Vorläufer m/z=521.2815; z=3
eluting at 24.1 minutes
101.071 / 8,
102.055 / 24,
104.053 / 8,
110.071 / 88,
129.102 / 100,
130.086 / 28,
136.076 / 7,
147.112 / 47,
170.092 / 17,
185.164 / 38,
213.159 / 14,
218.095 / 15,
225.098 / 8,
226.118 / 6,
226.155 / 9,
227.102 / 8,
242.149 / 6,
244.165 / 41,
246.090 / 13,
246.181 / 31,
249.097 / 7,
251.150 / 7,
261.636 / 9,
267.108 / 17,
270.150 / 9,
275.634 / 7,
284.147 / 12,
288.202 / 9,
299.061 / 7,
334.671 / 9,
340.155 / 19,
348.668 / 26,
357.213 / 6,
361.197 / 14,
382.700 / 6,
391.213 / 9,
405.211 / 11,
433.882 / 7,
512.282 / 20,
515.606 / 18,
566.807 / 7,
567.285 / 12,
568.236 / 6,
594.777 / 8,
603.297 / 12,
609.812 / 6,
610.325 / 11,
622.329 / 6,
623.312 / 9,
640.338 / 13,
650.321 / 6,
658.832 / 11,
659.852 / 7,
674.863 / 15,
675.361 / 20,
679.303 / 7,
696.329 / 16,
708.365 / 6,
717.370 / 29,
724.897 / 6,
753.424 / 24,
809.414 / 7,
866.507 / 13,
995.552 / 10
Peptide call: KDVSHEIIQHEVK, 99%
Mods: none; Explained intensity: 68%; Taxon: Homo sapiens; Neutral mass: 1560.823 Da
Identified fragments:
101.071 / 8 imm Q,
102.055 / 24 imm E,
104.053 / 8 ?,
110.071 / 88 imm H,
129.102 / 100 y1-H2O,
130.086 / 28 y1-NH3,
136.076 / 7 ?,
147.112 / 47 y1,
170.092 / 17 ?,
185.164 / 38 ?,
213.159 / 14 ?,
218.095 / 15 ?,
225.098 / 8 int SH,
226.118 / 6 b2-H2O,
226.155 / 9 ?,
227.102 / 8 b2-NH3,
242.149 / 6 int IQ,
244.165 / 41 ?,
246.090 / 13 ?,
246.181 / 31 y2,
249.097 / 7 int HE-H2O,
251.150 / 7 ?,
261.636 / 9 ?,
267.108 / 17 int HE,
270.150 / 9 ?,
275.634 / 7 b5-NH3++,
284.147 / 12 b5++,
288.202 / 9 ?,
299.061 / 7 ?,
334.671 / 9 ?,
340.155 / 19 b6-NH3++,
348.668 / 26 b6++,
357.213 / 6 y3-H2O,
361.197 / 14 ?,
382.700 / 6 ?,
391.213 / 9 ?,
405.211 / 11 b7++,
433.882 / 7 ?,
512.282 / 20 y4,
515.606 / 18 prec-NH3+++,
566.807 / 7 y9++,
567.285 / 12 b5,
568.236 / 6 ?,
594.777 / 8 ?,
603.297 / 12 ?,
609.812 / 6 ?,
610.325 / 11 y10++,
622.329 / 6 y5-H2O,
623.312 / 9 y5-NH3,
640.338 / 13 y5,
650.321 / 6 b11-NH3++,
658.832 / 11 b11++,
659.852 / 7 y11++,
674.863 / 15 ?,
675.361 / 20 ?,
679.303 / 7 b6-NH3,
696.329 / 16 b6,
708.365 / 6 b12++,
717.370 / 29 y12++,
724.897 / 6 ?,
753.424 / 24 y6,
809.414 / 7 b7,
866.507 / 13 y7,
995.552 / 10 y8

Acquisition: Organism of origin: Homo sapiens. Experimental condition: method: strong cation exchange fractionation; extract: strong cation exchange peptide fraction; fraction: SCX fraction X. Precursor fragmentation: HCD.